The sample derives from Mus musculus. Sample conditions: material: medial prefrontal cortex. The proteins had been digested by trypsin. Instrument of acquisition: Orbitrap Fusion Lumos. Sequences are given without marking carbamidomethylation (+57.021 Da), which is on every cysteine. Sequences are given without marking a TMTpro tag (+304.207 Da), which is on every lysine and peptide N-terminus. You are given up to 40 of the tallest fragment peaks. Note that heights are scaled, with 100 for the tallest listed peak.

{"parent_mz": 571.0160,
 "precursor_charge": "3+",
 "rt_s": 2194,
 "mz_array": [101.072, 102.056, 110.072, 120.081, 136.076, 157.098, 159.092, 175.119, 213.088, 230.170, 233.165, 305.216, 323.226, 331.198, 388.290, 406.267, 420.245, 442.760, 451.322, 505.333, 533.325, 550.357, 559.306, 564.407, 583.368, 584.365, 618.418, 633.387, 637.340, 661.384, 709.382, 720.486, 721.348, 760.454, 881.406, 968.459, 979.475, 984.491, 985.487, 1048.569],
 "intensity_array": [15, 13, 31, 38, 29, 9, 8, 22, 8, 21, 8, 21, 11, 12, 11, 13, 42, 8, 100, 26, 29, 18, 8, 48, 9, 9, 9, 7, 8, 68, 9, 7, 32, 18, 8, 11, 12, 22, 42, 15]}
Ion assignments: 451.32 = y1 +K | 564.41 = y2 +L | 720.49 = y4 +GV | 420.25 = b1 +D | 533.33 = b2 +I | 661.38 = b3 +Q | 760.45 = b4 +V | 1048.57 = b8 | 505.33 = a2 | 633.39 = a3 | 157.10 = internal GV | 101.07 = imm. Q | 305.22 = tag ion
Proposed peptide: DIQVSSGGVLK
Chance of being right: 99%
Mods: only the fixed ones
Elemental formula: C63[13C]14H133N15[15N]4O23
Calculated mass: 1710.0173 Da
Precursor mass error: +5.2 ppm
Cleavages seen: 8 of 10
Protein's organism: Mus musculus
Measured neutral mass: 1710.026 Da